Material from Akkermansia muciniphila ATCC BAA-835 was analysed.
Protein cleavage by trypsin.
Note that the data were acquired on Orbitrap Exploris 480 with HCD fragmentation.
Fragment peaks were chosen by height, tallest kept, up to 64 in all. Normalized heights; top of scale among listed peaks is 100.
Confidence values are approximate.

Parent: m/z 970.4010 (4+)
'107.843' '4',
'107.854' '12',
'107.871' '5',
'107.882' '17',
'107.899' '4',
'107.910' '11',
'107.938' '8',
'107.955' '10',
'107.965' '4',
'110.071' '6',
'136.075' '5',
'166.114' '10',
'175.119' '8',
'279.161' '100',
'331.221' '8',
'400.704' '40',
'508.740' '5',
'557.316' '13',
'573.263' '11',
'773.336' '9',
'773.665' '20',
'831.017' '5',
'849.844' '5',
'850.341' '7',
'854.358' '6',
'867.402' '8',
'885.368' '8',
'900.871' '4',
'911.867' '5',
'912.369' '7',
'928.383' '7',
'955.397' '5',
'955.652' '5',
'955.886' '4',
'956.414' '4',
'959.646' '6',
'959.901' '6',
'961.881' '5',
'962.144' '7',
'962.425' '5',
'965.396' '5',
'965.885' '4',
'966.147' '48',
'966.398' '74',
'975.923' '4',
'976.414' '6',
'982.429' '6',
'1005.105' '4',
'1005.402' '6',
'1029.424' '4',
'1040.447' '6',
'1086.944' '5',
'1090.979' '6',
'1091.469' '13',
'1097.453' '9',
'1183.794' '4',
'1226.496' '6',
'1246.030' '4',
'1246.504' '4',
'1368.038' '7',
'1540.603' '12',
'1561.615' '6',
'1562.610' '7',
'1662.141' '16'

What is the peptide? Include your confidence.
RMTYSLDDDEYGDHTEKDMNMADETDGADPERR (0.99)

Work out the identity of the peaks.
110.07: immonium H
136.08: immonium Y
166.11: y2^2+
175.12: y1
279.16: y4^2+
331.22: y2
400.70: y7^2+
508.74: y9^2+
557.32: y4
573.26: y10^2+
773.34: y20^3+
773.67: y20^3+ 13C
849.84: b14^2+
850.34: b14^2+ 13C
854.36: y15^2+
867.40: b7
911.87: y16^2+
912.37: y16^2+ 13C
955.89: b16-H2O^2+
965.40: b8-NH3
965.89: precursor-H2O^4+
966.15: precursor-NH3^4+
966.40: y25^3+
975.92: y17^2+
982.43: b8
1040.45: y18^2+
1090.98: y19^2+
1097.45: b9
1226.50: b10
1561.62: b13
1562.61: b13 13C

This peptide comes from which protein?
RNA polymerase, sigma-24 subunit, ECF subfamily (Amuc_0459, B2UNI5), residues 98 to 130.

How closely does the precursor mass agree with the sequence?
The computed m/z is 970.4007; the error is therefore +0.3 ppm.

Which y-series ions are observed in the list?
y1, y2, y4, y7, y9, y10, y15, y16, y17, y18, y19, y20 and y25.